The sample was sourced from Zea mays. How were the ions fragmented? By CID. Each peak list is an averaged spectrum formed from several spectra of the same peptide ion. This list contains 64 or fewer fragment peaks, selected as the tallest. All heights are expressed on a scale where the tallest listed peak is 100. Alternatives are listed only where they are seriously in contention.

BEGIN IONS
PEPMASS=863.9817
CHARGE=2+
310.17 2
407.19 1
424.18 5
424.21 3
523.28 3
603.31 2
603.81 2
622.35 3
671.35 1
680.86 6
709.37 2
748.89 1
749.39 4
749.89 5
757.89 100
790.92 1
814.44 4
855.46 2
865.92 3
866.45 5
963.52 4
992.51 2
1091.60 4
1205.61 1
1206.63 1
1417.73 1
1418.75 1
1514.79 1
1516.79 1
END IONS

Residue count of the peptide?
Residue count: 16.

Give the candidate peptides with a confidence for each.
VIPGPGDKPMIVVNYK
Conf.: 0.99

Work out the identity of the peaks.
310.17: y2 | 407.19: y3-NH3 | 424.18: int. PGPGD | 424.21: y3 | 523.28: y4 | 603.81: y10 2+ | 622.35: y5 | 680.86: y12 2+ | 748.89: y14-H2O 2+ | 749.39: y14-NH3 2+ | 749.89: y14-NH3 2+ 13C | 757.89: y14 2+ | 790.92: b15 2+ | 814.44: y15 2+ | 855.46: precursor-NH3 2+ | 963.52: y8 | 992.51: b10 | 1091.60: y9 | 1206.63: y10 | 1417.73: y13 | 1418.75: y13 13C | 1514.79: y14

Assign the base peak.
The peak at m/z 757.89 comes from y14 2+, that is, the last 14 residues (PGPGDKPMIVVNYK), charge 2+.

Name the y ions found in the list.
y2, y3, y4, y5, y8, y9, y10, y12, y13, y14 and y15.

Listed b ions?
b10 and b15.